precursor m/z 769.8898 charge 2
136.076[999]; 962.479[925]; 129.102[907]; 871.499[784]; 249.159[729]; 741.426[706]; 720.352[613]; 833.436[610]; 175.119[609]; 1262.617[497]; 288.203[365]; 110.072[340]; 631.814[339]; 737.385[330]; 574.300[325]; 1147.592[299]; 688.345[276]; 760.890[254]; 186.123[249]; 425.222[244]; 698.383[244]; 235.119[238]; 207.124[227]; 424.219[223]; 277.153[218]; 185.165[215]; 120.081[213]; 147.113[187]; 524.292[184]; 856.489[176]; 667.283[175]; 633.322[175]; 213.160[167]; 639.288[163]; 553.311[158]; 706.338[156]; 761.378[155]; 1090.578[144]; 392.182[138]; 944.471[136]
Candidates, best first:
1. YLDGKELSSEEIR	very strong
Chemical formula: C66H107N17O25; Precursor error: +1.7 ppm; Explained intensity: 56%; Cleavages seen: 9 of 12; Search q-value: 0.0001; Observed mass: 1537.765 Da
Explained peaks: 136.076 Imm-Y | 962.479 y8 | 249.159 a2 | 720.352 y6 | 833.436 y7 | 175.119 y1 | 1262.617 y11 | 288.203 y2 | 631.814 y11^2 | 574.300 y10^2 | 1147.592 y10 | 760.890 p-18^2 | 186.123 int. GK | 277.153 b2 | 633.322 y5 | 706.338 b6 | 761.378 p-17^2 | 1090.578 y9 | 392.182 b3 | 944.471 y8-18

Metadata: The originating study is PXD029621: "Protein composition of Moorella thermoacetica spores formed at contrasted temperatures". Sample species: Moorella thermoacetica ATCC 39073. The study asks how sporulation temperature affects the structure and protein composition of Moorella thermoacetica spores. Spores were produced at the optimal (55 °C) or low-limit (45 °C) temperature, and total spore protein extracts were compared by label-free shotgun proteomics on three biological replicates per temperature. Sample conditions: strain: ATCC 39073; material: spores; treatment: sporulation at 55 °C; medium: meat liver agar; extract: total spore protein extract. The peptides come from proteins digested with trypsin. Recorded with HCD fragmentation (instrument: Exactive Plus).